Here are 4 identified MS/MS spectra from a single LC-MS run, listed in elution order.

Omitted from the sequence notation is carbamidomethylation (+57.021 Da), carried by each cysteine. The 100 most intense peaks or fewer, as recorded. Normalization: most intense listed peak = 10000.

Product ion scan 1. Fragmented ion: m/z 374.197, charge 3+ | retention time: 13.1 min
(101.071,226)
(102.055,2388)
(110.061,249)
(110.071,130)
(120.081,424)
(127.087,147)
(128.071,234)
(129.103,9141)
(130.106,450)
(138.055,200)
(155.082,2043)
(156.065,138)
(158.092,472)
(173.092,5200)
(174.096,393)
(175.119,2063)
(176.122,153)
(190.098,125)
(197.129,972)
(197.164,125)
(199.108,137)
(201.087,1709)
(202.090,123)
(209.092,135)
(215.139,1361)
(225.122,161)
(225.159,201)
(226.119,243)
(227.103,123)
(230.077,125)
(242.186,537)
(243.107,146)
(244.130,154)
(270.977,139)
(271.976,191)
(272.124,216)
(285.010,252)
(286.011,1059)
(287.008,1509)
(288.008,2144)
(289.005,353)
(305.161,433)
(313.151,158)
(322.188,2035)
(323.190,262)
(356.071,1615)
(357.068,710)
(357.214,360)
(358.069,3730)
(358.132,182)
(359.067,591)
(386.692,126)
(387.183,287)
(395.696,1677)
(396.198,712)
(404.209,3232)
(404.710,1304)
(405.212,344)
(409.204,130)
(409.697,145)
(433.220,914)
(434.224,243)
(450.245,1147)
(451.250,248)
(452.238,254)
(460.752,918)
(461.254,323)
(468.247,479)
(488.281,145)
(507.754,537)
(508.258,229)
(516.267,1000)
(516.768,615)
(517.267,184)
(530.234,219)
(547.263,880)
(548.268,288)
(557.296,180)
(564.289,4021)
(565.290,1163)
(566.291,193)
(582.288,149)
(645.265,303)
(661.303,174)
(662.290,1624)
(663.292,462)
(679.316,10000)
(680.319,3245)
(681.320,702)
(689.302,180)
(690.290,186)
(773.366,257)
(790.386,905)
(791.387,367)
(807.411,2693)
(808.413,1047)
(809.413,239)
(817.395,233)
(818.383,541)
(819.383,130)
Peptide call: AELKDNQFR
Estimated probability: 99%
Other possibilities: -
Marked peaks: 101.071 imm Q; 102.055 imm E; 120.081 imm F; 158.092 y1-NH3; 173.092 a2; 174.096 a2 M+1; 175.119 y1; 176.122 y1 M+1; 201.087 b2; 202.090 b2 M+1; 230.077 int. DN; 242.186 int. LK; 243.107 int. NQ; 244.130 int. KD; 305.161 y2-NH3; 322.188 y2; 323.190 y2 M+1; 357.214 int. LKD; 395.696 y6-NH3++; 396.198 y6-NH3++ M+1; 404.209 y6++; 404.710 y6++ M+1; 405.212 y6++ M+2; 433.220 y3-NH3; 434.224 y3-NH3 M+1; 450.245 y3; 451.250 y3 M+1; 452.238 y7-NH3++; 460.752 y7++; 461.254 y7++ M+1; 516.267 y8-H2O++; 516.768 y8-H2O++ M+1; 517.267 y8-H2O++ M+2; 547.263 y4-NH3; 548.268 y4-NH3 M+1; 557.296 b5; 564.289 y4; 565.290 y4 M+1; 566.291 y4 M+2; 661.303 y5-H2O; 662.290 y5-NH3; 663.292 y5-NH3 M+1; 679.316 y5; 680.319 y5 M+1; 681.320 y5 M+2; 790.386 y6-NH3; 791.387 y6-NH3 M+1; 807.411 y6; 808.413 y6 M+1; 809.413 y6 M+2

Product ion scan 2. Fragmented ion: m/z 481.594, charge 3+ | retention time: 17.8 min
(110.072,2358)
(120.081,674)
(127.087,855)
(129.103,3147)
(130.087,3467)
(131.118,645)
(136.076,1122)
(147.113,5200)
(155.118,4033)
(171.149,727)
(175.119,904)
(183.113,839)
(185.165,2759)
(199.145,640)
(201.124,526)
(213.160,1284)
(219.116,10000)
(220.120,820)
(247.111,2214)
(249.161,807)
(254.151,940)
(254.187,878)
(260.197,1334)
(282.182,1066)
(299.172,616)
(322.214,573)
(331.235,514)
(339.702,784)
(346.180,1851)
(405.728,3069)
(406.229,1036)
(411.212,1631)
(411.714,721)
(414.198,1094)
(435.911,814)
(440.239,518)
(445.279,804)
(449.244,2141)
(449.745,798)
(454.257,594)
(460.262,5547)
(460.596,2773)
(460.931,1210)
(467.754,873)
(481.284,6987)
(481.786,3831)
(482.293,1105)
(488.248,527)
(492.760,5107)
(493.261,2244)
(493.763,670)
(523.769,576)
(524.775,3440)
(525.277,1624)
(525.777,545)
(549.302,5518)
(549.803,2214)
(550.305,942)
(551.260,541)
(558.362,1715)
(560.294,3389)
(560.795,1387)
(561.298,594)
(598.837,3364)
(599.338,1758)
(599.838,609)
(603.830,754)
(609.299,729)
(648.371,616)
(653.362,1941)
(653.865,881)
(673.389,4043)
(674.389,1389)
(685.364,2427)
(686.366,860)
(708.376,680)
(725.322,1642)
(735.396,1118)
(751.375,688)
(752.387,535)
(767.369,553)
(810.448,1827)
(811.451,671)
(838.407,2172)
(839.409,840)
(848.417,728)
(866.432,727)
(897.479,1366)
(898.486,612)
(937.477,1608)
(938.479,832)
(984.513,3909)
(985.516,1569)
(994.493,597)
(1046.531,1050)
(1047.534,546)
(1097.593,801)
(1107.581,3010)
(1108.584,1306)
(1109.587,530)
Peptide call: M[Oxidation]VVLSSHDLNAIK
Estimated probability: 99%
Other possibilities: -
Marked peaks: 110.072 imm H; 129.103 y1-H2O; 130.087 y1-NH3; 147.113 y1; 171.149 int. VV-CO; 183.113 b2-CH4SO; 185.165 int. VL-CO; 199.145 int. VV; 201.124 int. LS; 213.160 int. VL; 219.116 a2; 220.120 a2 M+1; 247.111 b2; 260.197 y2; 282.182 b3-CH4SO; 299.172 int. LNA; 331.235 y3; 346.180 b3; 405.728 y7++; 406.229 y7++ M+1; 414.198 int. DLNA; 440.239 y8-H2O++; 445.279 y4; 449.244 y8++; 449.745 y8++ M+1; 460.262 p-CH4SO+++; 460.596 p-CH4SO+++ M+1; 460.931 p-CH4SO+++ M+2; 492.760 y9++; 493.261 y9++ M+1; 493.763 y9++ M+2; 549.302 y10++; 549.803 y10++ M+1; 550.305 y10++ M+2; 558.362 y5; 598.837 y11++; 599.338 y11++ M+1; 599.838 y11++ M+2; 648.371 y12++; 673.389 y6; 674.389 y6 M+1; 810.448 y7; 811.451 y7 M+1; 897.479 y8; 898.486 y8 M+1; 984.513 y9; 985.516 y9 M+1; 1097.593 y10

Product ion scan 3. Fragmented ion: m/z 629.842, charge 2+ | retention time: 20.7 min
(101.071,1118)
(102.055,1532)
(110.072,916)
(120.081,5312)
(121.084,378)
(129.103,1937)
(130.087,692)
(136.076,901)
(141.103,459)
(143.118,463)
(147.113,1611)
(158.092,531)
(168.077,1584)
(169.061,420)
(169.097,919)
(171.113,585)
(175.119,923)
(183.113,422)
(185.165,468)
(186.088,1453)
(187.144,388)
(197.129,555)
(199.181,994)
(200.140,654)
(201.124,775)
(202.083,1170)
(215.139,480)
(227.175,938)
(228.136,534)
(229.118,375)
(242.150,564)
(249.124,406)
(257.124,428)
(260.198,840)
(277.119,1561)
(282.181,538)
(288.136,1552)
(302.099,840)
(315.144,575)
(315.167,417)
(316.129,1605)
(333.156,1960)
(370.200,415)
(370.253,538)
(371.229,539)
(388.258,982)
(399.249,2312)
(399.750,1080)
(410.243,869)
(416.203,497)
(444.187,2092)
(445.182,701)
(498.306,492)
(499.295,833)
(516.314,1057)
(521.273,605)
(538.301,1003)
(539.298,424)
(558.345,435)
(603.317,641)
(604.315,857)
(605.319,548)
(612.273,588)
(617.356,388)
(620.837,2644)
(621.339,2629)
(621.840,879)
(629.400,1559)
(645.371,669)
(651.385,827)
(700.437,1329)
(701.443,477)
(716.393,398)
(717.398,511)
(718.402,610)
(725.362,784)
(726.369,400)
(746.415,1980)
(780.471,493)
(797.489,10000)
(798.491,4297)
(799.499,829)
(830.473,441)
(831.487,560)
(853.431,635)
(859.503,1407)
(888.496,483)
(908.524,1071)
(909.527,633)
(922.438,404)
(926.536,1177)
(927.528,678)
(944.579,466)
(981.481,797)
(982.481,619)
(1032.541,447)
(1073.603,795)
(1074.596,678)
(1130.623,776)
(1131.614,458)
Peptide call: QGFEPALQQLK
Estimated probability: 99%
Other possibilities: -
Marked peaks: 101.071 a1; 102.055 imm E; 120.081 imm F; 121.084 imm F M+1; 129.103 y1-H2O; 130.087 y1-NH3; 141.103 int. PA-CO; 147.113 y1; 158.092 a2; 168.077 b2-H2O; 169.061 b2-NH3; 169.097 int. PA; 186.088 b2; 242.150 int. LQ; 249.124 int. FE-CO; 257.124 int. QQ; 260.198 y2; 277.119 int. FE; 282.181 int. PAL; 315.144 b3-H2O; 316.129 b3-NH3; 333.156 b3; 371.229 y3-NH3; 388.258 y3; 399.249 y7++; 399.750 y7++ M+1; 410.243 int. PALQ; 444.187 b4-H2O; 498.306 y4-H2O; 516.314 y4; 538.301 int. PALQQ; 612.273 b6-H2O; 620.837 p-H2O++; 621.339 p-H2O++ M+1; 621.840 p-H2O++ M+2; 651.385 int. PALQQL; 700.437 y6; 701.443 y6 M+1; 725.362 b7-H2O; 726.369 b7-H2O M+1; 780.471 y7-NH3; 797.489 y7; 798.491 y7 M+1; 799.499 y7 M+2; 908.524 y8-H2O; 909.527 y8-H2O M+1; 926.536 y8; 981.481 b9-H2O; 982.481 b9-H2O M+1; 1073.603 y9; 1130.623 y10

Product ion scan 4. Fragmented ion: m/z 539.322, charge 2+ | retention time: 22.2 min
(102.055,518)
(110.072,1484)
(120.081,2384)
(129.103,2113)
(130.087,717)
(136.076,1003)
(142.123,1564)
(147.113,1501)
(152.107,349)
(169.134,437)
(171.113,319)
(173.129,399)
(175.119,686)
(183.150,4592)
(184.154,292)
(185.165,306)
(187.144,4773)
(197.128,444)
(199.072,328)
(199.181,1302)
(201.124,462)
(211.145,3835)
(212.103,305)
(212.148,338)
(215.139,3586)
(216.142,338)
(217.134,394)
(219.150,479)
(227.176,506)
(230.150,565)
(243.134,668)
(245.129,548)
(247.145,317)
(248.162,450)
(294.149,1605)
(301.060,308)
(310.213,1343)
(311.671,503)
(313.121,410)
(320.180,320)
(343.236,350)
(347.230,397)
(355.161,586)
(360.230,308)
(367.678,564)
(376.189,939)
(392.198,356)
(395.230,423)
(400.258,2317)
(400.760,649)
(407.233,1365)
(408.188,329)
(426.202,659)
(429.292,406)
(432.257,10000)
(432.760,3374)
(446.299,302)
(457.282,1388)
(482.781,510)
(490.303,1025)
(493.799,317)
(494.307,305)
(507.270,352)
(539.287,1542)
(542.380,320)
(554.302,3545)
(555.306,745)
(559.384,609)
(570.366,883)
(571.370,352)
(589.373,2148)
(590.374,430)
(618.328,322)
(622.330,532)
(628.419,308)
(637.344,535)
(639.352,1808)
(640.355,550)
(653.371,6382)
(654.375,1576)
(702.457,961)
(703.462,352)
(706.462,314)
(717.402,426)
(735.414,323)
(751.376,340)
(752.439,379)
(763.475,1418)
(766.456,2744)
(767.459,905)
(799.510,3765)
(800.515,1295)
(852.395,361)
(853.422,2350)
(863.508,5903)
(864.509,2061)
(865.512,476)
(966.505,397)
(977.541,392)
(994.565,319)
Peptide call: ITPLVFIM[Oxidation]K
Estimated probability: 99%
Other possibilities: -
Marked peaks: 120.081 imm F; 129.103 y1-H2O; 130.087 y1-NH3; 147.113 y1; 183.150 int. PL-CO; 184.154 int. PL-CO M+1; 187.144 a2; 197.128 b2-H2O; 211.145 int. PL; 212.148 int. PL M+1; 215.139 b2; 216.142 b2 M+1; 219.150 int. VF-CO; 230.150 y2-CH4SO; 247.145 int. VF; 294.149 y2; 310.213 int. PLV; 343.236 y3-CH4SO; 360.230 int. LVF; 400.258 y7-CH4SO++; 400.760 y7-CH4SO++ M+1; 407.233 y3; 432.257 y7++; 432.760 y7++ M+1; 457.282 int. PLVF; 482.781 y8++; 490.303 y4-CH4SO; 554.302 y4; 555.306 y4 M+1; 570.366 int. PLVFI; 571.370 int. PLVFI M+1; 589.373 y5-CH4SO; 590.374 y5-CH4SO M+1; 653.371 y5; 654.375 y5 M+1; 702.457 y6-CH4SO; 703.462 y6-CH4SO M+1; 717.402 int. PLVFIM[Oxidation]; 766.456 y6; 767.459 y6 M+1; 799.510 y7-CH4SO; 800.515 y7-CH4SO M+1; 863.508 y7; 864.509 y7 M+1; 865.512 y7 M+2

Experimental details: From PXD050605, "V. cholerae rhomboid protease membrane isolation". This one is from Vibrio cholerae O1 biovar El Tor str. N16961. Experimental condition: strain: N16961; material: membrane fraction; fraction: gel band 10. The digest was prepared with trypsin. Mass spectrometer: Orbitrap Fusion Lumos.